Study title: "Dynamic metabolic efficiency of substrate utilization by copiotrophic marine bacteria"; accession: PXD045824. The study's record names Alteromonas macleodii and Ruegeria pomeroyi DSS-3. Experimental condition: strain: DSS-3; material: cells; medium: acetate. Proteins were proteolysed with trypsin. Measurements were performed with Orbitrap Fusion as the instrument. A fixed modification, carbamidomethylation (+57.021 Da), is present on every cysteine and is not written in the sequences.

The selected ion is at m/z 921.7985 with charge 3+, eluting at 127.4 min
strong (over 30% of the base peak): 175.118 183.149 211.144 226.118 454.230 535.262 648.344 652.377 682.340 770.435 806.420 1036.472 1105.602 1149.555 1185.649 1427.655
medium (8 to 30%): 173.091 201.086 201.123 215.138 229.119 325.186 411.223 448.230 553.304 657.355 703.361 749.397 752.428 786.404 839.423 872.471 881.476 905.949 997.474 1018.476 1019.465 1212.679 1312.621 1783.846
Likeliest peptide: LTSLAQGVPIGGELDYLDDGTISAAMR
Estimated probability: 99%
Molecular formula: C119H195N31O42S
Calculated mass: 2762.3797 Da
Cleavages seen: 13 of 26
Protein match: Recombination protein RecR (recR, Q5LMJ4)
Protein positions: 167-193
Species: Ruegeria pomeroyi
Assigned peaks: 175.118 y1 | 448.230 y4 | 535.262 y5 | 648.344 y6 | 749.397 y7 | 806.420 y8 | 1036.472 y10 | 1149.555 y11 | 1312.621 y12 | 1427.655 y13 | 1783.846 y17 | 997.474 y19^2 | 215.138 b2 | 770.435 b8 | 1018.476 y10-18 | 1019.465 y10-17 | 752.428 b8-18 | 183.149 internal-PI-28 | 201.123 internal-SL | 211.144 internal-PI | 229.119 internal-LD | 325.186 internal-PIGG | 454.230 internal-PIGGE